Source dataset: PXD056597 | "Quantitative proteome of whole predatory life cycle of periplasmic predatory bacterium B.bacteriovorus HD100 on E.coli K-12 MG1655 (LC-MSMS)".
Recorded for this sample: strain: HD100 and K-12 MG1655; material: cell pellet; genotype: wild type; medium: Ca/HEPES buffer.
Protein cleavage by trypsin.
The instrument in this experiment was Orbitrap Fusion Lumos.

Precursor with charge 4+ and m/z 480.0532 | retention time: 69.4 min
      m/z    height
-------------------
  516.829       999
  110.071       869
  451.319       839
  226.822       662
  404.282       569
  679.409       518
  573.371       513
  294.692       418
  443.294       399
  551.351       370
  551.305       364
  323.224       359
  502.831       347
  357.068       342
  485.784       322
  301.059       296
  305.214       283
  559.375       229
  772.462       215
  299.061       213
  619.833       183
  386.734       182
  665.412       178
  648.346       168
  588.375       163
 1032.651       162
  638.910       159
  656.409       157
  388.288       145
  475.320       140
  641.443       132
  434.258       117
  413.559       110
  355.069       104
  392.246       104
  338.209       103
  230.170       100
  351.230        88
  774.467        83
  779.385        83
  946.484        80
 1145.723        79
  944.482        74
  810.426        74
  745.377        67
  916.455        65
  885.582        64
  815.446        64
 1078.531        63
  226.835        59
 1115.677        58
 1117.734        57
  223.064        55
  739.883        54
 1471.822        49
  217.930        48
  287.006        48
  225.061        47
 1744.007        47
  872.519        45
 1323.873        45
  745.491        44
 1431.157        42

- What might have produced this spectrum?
  (+304.21)-RLPTLFIPSHK(+304.21), 99%

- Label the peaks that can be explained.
  immonium H at 110.071; y2++ at 294.692; intact tag at 305.214; y3++ at 338.209; y4++ at 386.734; b5++ at 443.294; y1 at 451.319; b6++ at 516.829; b7++ at 573.371; y2 at 588.375; b9-H2O++ at 656.409; b9++ at 665.412; y4 at 772.462; b5 at 885.582; b6 at 1032.651; a7 at 1117.734; b7 at 1145.723

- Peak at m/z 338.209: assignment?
  Ion y3++ is the peak at m/z 338.209: the last 3 residues (SHK), charge 2+.

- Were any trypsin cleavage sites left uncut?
  The sequence shows 1: after R1.